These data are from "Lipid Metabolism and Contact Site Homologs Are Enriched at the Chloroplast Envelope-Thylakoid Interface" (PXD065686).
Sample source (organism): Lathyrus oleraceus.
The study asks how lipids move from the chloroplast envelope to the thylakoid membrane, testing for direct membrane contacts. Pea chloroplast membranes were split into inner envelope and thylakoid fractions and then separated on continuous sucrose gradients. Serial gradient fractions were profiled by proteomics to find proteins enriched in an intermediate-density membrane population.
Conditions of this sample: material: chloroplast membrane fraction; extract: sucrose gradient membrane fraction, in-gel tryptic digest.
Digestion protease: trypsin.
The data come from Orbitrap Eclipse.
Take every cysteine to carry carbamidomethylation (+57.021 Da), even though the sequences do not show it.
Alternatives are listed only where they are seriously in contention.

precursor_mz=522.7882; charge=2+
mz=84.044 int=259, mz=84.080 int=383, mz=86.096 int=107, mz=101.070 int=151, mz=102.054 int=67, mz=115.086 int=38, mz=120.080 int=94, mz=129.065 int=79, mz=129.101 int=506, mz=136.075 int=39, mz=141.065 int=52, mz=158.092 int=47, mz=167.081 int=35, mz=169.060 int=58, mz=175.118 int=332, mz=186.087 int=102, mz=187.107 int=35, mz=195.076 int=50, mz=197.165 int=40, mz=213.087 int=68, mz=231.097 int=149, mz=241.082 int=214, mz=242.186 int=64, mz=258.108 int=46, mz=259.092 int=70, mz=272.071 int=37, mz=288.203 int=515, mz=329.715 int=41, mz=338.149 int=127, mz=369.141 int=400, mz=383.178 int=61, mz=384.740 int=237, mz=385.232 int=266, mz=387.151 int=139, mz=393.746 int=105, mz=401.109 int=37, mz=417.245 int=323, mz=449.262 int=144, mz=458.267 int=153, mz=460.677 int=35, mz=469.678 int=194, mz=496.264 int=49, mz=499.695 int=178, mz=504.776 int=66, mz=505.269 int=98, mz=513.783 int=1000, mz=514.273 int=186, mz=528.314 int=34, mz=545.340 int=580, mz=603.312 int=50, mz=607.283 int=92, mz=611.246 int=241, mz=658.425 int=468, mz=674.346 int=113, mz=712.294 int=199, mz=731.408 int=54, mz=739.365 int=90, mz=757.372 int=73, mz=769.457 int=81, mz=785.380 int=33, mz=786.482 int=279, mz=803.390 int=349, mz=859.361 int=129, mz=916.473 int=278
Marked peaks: 175.118 y1 +R, 288.203 y2 +I, 417.245 y3 +E, 545.340 y4 +K, 658.425 y5 +L, 329.715 y5 2+, 786.482 y6 +Q, 393.746 y6 2+, 458.267 y7 2+ +E, 259.092 b2 +EE, 387.151 b3 +Q, 757.372 b6 +LKE, 158.092 y1-NH3, 528.314 y4-NH3, 769.457 y6-NH3, 384.740 y6-H2O 2+, 385.232 y6-NH3 2+, 449.262 y7-H2O 2+, 241.082 b2-H2O, 369.141 b3-H2O, 739.365 b6-H2O, 102.054 a1, 231.097 a2, 513.783 precursor-H2O 2+, 514.273 precursor-NH3 2+, 242.186 internal-LK, 258.108 internal-EQ, 84.044 E-H2O immonium, 84.080 K-NH3 immonium, 86.096 L/I immonium, 101.070 Q immonium
Top hit: EEQLKEIR
Estimated confidence: 99%
Chemical formula: C44H77N13O16
Theoretical neutral mass: 1043.5611 Da
Mass error: +0.7 ppm
Backbone bonds with an ion: 7 of 7
Source protein: Large ribosomal subunit protein uL29c (KIW84_071468, A0A9D4ZW27)
Precursor neutral mass: 1043.562 Da